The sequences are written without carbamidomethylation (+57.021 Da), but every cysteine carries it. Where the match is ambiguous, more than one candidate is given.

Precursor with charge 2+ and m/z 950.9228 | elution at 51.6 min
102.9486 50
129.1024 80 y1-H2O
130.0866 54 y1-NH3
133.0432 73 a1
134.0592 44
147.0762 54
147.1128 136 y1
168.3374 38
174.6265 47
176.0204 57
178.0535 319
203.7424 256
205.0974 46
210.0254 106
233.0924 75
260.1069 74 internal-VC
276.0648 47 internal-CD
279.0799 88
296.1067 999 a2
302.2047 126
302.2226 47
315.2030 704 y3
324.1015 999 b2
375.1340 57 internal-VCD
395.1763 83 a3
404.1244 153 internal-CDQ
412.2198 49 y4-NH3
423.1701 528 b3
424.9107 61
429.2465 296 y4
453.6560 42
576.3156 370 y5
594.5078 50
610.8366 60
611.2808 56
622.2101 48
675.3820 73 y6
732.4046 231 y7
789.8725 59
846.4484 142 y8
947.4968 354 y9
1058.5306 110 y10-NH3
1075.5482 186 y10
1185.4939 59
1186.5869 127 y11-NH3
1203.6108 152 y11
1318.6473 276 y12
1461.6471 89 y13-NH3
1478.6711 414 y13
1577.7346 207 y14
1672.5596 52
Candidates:
  CYVCDQQTNGVFNPAK (99%)
Chemical formula: C80H121N23O27S2 | Protein match: E3 ubiquitin-protein ligase RNF113A (RNF113A, O15541) | Position in protein: 296-311 | Organism: Homo sapiens | Observed mass: 1899.831 Da | Stretches of unproven order: C1-Y2, P14-A15

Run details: Origin (species): Homo sapiens. Sample details: strain: NB4; material: cells; extract: neutravidin pulldown of biotinylated proteins; method: BioID, label-free DDA, Q Exactive HF-X. Digestion enzyme: trypsin. Fragmented using HCD.